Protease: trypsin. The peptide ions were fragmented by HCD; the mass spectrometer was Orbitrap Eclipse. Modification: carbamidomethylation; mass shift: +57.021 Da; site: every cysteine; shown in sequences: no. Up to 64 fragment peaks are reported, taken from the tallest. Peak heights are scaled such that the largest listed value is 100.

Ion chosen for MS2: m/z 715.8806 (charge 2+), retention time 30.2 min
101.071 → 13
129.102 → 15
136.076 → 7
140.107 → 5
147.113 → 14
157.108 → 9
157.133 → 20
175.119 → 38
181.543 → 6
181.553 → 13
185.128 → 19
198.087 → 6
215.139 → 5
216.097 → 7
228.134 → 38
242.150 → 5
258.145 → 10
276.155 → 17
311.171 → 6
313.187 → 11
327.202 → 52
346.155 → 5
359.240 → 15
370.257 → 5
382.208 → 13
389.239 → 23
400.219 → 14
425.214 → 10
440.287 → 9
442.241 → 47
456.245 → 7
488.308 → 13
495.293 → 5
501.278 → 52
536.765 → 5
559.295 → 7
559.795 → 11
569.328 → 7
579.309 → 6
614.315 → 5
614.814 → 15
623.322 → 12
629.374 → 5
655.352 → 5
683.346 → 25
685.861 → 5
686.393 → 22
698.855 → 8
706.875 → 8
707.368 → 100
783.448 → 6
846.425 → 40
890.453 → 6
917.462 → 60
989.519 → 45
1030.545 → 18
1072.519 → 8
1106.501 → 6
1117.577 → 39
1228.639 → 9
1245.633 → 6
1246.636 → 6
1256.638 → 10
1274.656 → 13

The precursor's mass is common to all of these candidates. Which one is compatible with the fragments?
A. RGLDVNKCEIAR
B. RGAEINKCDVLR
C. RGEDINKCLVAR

Selected: A, RGLDVNKCEIAR. How many b and y ions match? 11 for A, 3 for B and 3 for C.

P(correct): 0.95
Peak identities: y1-18 (157.108); y1 (175.119); y3 (359.240); b4-17 (425.214); b4 (442.241); b9^2+ (536.765); b6 (655.352); parent-18^2+ (706.875); parent-17^2+ (707.368); b7 (783.448); y7 (890.453); y8 (989.519); b9 (1072.519); a11 (1228.639); b11 (1256.638); y11 (1274.656)
Probably co-isolated: ALQSLACGKPTQR (2+, m/z 715.38): b2 (185.128); b3 (313.187); b4 (400.219); y4 (501.278); y5 (629.374); y6 (686.393); y7 (846.425); y8 (917.462); y9 (1030.545); y10 (1117.577); y11 (1245.633)